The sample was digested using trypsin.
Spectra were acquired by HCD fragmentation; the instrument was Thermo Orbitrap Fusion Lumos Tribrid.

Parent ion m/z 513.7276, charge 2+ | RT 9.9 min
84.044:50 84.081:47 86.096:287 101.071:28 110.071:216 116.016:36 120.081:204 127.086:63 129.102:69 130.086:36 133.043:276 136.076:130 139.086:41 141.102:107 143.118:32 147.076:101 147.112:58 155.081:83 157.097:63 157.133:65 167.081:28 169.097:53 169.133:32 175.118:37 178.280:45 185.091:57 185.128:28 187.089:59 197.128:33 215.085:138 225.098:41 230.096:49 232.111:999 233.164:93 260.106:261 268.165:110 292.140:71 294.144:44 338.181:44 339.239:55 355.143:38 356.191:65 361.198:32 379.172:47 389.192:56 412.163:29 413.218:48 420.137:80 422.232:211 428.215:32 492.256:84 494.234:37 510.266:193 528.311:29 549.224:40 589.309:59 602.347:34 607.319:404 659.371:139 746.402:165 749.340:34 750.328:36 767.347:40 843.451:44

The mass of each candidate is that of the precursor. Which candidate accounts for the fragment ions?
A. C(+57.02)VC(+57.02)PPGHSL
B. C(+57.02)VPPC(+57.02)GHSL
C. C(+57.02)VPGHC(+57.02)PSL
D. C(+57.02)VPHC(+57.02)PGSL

A. Counting the matched b and y ions gives 7 for A, 4 for B, 2 for C and 2 for D.

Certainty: very strong
Assigned peaks:
y3 +HSL 356.191
y4 +G 413.218
y5 +P 510.266
y6 +P 607.319
y7 +C(+57.02) 767.347
b2 +C(+57.02)V 260.106
b3 +C(+57.02) 420.137
y3-H2O 338.181
y5-H2O 492.256
y6-H2O 589.309
y7-H2O 749.340
a1 133.043
a2 232.111
int PG-CO 127.086
int PG 155.081
int HS 225.098
int PGH 292.140
int C(+57.02)PP 355.143
int PGHS 379.172
int PPGH 389.192
int C(+57.02)PPG 412.163
immonium L/I 86.096
immonium H 110.071